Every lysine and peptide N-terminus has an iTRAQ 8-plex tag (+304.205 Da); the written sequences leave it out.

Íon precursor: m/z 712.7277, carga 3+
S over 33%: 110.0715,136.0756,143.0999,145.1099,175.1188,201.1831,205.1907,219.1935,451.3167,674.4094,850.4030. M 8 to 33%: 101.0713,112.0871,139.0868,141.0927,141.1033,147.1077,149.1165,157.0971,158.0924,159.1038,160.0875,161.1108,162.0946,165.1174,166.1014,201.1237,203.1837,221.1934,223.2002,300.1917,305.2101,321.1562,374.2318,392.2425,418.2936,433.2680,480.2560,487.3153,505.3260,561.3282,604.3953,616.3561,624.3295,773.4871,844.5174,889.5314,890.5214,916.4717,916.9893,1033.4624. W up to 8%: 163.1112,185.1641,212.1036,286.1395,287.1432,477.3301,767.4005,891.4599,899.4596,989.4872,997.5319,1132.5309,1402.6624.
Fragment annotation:
101.0713	imm Q
112.0871	imm R-17
136.0756	imm Y
158.0924	y1-17
175.1188	y1
286.1395	int. LGD
305.2101	cleaved tag
321.1562	y2-17
392.2425	b1
477.3301	a2
480.2560	y4
487.3153	b2-18
505.3260	b2
604.3953	b3
624.3295	y11(2+)
850.4030	y8
889.5314	b6
989.4872	y9-17
1402.6624	y13-17
Potential peptides:
1. SLVLGDIQRPGSEAAYR: fairly confident
Modifications: only the fixed ones | Elemental formula: C86[13C]7H154N27[15N]O29 | Calculated monoisotopic mass: 2135.1642 Da | Precursor error: -1.4 ppm | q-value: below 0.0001 | Residues whose order the peaks leave open: L4-D6, I7-R9, P10-E13, A14-Y16

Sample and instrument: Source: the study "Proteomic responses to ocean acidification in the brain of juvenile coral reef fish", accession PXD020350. Sample from Acanthochromis polyacanthus. Sample details: material: whole brain; time: juvenile, 5 weeks old; extract: protein, tryptic peptides, SCX fractionated; mixed channels: control and elevated CO2 (short-term, long-term, inter-generational) for sensitive and tolerant parental phenotypes. Digested with trypsin. Acquired on Q Exactive HF.